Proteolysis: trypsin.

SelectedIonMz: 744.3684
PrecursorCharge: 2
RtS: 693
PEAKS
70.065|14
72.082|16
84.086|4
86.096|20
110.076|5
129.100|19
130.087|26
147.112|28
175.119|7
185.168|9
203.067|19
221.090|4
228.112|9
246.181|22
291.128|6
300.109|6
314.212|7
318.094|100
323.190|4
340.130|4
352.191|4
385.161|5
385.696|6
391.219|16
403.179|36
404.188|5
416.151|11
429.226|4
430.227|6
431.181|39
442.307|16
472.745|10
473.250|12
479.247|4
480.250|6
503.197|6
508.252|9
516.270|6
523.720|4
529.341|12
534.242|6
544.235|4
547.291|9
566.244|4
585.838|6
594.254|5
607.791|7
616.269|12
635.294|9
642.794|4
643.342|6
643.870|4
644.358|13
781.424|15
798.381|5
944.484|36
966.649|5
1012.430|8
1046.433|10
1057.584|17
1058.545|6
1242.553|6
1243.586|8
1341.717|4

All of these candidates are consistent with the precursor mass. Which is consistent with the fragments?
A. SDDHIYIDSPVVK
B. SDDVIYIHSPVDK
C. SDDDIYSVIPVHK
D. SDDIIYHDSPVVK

D, peptide SDDIIYHDSPVVK.

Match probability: 0.99
Annotated peaks: {"147.112": "y1 +K", "246.181": "y2 +V", "442.307": "y4 +PV", "529.341": "y5 +S", "644.358": "y6 +D", "781.424": "y7 +H", "391.219": "y7²⁺", "944.484": "y8 +Y", "472.745": "y8²⁺", "1057.584": "y9 +I", "585.838": "y10²⁺ +I", "643.342": "y11²⁺ +D", "203.067": "b2 +SD", "318.094": "b3 +D", "431.181": "b4 +I", "1046.433": "b9", "523.720": "b9²⁺", "1242.553": "b11 +PV", "129.100": "y1-H2O", "130.087": "y1-NH3", "403.179": "a4", "340.130": "int. HDS", "416.151": "int. YHD", "503.197": "int. YHDS", "70.065": "imm P", "72.082": "imm V", "86.096": "imm L/I", "404.188": "a4 13C", "473.250": "y8²⁺ 13C"}